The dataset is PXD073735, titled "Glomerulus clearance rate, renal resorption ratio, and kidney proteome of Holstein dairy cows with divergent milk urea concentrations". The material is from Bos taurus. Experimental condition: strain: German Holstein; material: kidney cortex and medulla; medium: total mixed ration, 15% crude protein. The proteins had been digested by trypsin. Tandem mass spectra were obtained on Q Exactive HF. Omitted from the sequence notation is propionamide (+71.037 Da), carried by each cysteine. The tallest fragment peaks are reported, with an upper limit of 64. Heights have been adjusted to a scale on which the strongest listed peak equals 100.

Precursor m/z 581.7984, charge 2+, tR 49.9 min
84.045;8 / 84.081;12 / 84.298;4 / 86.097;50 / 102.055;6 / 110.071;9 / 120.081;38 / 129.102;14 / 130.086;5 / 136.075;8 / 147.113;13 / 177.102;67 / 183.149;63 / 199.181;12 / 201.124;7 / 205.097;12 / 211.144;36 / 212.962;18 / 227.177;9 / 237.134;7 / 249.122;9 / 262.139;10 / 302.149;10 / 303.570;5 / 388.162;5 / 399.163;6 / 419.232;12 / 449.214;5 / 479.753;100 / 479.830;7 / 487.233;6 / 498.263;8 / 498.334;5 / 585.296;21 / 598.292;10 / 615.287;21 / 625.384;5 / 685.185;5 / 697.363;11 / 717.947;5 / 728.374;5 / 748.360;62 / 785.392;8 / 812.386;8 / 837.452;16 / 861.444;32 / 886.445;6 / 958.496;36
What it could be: {"GFPLYSHVDK": "99%"}
Mods: none
Intensity explained: 76%
Cleavage: one end was not made by the enzyme
Residues whose order the peaks leave open: G1-F2, H7-V8
Ion assignments: 147.113 (y(1)), 262.139 (y(2)), 498.263 (y(4)), 585.296 (y(5)), 748.360 (y(6)), 861.444 (y(7)), 958.496 (y(8)), 479.753 (y(8)++), 205.097 (b(2)), 302.149 (b(3)), 129.102 (y(1)-H2O), 130.086 (y(1)-NH3), 177.102 (a(2)), 183.149 (internal-PL-CO), 211.144 (internal-PL), 237.134 (internal-HV), 388.162 (internal-YSH), 598.292 (internal-PLYSH), 697.363 (internal-PLYSHV), 84.081 (imm(K-NH3)), 86.097 (imm(L/I)), 110.071 (imm(H)), 120.081 (imm(F)), 136.075 (imm(Y))